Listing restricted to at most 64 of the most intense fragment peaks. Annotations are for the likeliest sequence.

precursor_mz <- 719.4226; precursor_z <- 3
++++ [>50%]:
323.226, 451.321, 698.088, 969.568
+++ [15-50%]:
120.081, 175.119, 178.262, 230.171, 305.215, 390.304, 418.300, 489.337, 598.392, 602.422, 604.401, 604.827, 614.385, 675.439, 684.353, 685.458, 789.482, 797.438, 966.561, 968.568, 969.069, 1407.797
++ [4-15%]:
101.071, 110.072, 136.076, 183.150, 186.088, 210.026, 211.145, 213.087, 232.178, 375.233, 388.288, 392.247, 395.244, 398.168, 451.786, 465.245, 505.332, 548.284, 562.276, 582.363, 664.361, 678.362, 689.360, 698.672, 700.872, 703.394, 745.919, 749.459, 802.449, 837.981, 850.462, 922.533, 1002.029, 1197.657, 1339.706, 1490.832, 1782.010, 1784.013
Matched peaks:
175.119  y1
922.533  y5
1197.657  y7
1407.797  y9
418.300  b1
489.337  b2
602.422  b3
749.459  b4
1490.832  y10-CH4SO
685.458  b4-CH4SO
390.304  a1
698.088  prec-CH4SO+++
101.071  Imm-Q
120.081  Imm-F
305.215  intact tag
Top hit: [+304.2071]-IALM[+15.9949]PLFQAEK[+304.2071]DR
Conf.: 99%
Mods: a TMTpro tag on the N-terminus, oxidation on M4 and a TMTpro tag on K11
Monoisotopic mass: 2155.2320 Da
Precursor mass error: +6.5 ppm
Explained intensity: 35%
Cleavages seen: 7 of 12
Protein match: NADH dehydrogenase [ubiquinone] 1 alpha subcomplex subunit 13 (Ndufa13, Q9ERS2)
Position in protein: 69-81
Species: Mus musculus
Measured neutral mass: 2155.246 Da

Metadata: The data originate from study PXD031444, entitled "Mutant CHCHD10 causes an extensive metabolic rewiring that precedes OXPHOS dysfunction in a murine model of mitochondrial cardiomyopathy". The sample was prepared from Mus musculus. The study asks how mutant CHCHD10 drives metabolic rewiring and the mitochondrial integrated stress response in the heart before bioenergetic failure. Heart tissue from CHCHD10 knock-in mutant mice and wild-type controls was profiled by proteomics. Experimental condition: material: heart. Enzymatic digestion was performed using trypsin. Acquired on Orbitrap Fusion Lumos with HCD.